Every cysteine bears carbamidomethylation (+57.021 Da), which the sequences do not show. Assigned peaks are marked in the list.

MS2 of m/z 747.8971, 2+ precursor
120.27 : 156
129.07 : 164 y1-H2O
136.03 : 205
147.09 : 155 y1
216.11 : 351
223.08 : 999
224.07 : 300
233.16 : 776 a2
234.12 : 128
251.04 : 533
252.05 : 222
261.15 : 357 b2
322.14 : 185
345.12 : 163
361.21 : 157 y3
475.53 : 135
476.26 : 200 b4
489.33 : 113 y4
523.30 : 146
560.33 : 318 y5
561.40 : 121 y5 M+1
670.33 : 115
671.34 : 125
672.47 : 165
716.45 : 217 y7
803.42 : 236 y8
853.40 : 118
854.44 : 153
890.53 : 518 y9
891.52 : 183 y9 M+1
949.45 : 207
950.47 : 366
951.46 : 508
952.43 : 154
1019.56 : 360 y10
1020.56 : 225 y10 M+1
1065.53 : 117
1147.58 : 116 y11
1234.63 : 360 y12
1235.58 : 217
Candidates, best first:
  FLSQESSGVAQTLK: 0.99
PTMs: none; Precursor mass error: +4.7 ppm; Explained intensity: 44%; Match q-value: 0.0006; Protein match: Rho GTPase-activating protein 18 (ARHGAP18, A0A0B8S0B9); Location: 609-622; Protein's organism: Sus scrofa

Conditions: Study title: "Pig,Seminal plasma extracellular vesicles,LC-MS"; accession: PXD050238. Species of origin: Sus scrofa domesticus. Experimental condition: strain: Yorkshire; material: seminal plasma extracellular vesicles; extract: ultracentrifugation-isolated vesicles, urea lysis, FASP trypsin digest. Proteolysis was carried out with trypsin. Run on Orbitrap Fusion, fragmented with HCD. The fragment scans are low resolution (about ±0.5 m/z).